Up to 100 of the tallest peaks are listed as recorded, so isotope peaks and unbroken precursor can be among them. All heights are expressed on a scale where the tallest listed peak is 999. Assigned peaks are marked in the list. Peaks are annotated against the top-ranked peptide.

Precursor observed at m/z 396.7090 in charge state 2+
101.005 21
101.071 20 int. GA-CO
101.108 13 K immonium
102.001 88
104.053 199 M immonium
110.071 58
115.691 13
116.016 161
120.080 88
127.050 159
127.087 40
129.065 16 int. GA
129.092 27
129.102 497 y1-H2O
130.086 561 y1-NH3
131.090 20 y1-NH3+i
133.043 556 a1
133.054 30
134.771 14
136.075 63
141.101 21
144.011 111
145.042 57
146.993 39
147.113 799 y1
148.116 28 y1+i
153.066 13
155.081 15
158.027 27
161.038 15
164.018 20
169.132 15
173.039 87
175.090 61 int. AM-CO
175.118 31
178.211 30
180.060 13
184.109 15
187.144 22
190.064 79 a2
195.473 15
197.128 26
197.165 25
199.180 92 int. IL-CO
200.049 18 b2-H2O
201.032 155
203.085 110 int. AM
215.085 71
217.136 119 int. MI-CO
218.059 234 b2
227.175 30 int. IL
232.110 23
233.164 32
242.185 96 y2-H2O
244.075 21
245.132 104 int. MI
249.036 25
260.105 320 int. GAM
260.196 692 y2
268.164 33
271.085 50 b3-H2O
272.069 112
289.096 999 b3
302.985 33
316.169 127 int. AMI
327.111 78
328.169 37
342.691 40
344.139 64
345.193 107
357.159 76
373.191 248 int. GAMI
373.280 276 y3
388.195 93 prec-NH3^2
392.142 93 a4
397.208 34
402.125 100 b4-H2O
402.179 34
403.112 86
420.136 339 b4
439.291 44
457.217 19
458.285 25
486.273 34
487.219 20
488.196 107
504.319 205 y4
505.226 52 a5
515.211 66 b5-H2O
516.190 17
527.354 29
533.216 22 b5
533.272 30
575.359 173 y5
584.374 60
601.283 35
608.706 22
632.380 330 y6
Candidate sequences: {"C(cam)GAMILK": "high"}
Mods: carbamidomethylation on C1 | Elemental formula: C33H61N9O9S2 | Error: +0.1 ppm | Explained intensity: 73% | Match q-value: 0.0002 | Neutral mass: 791.403 Da | Order not fixed by the main ion series: none

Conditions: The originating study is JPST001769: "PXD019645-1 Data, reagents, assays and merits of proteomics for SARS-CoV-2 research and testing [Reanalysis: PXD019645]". Digestion: trypsin. These spectra were measured on Orbitrap Fusion Lumos.